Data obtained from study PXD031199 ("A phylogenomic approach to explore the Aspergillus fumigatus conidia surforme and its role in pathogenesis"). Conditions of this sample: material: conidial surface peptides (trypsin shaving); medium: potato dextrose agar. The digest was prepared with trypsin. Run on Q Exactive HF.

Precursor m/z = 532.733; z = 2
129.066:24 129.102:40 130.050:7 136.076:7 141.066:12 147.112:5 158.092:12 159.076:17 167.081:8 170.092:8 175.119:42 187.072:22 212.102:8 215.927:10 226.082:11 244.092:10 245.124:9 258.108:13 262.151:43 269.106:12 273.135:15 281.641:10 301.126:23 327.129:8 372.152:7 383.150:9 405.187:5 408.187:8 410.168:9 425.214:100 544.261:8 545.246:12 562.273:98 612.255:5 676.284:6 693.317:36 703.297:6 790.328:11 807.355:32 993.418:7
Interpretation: AGENMHYSR
Confidence: very high, 99%
Competing matches: -
Modifications: none
Theoretical neutral mass: 1063.4505 Da
Explained intensity: 77%
Backbone bonds with an ion: 8 of 8
Neutral mass: 1063.451 Da
Stretches of unproven order: none
Matched peaks:
- b2, 129.07
- Imm-Y, 136.08
- y1-NH3, 158.09
- GE-CO internal, 159.08
- y1, 175.12
- GE internal, 187.07
- EN-H2O internal, 226.08
- EN internal, 244.09
- y2-NH3, 245.12
- b3, 258.11
- y2, 262.15
- MH internal, 269.11
- y4²⁺, 281.64
- b4, 372.15
- NMH internal, 383.15
- y3-NH3, 408.19
- y3, 425.21
- y4-H2O, 544.26
- y4-NH3, 545.25
- y4, 562.27
- y5-NH3, 676.28
- y5, 693.32
- y6-NH3, 790.33
- y6, 807.36
- y8, 993.42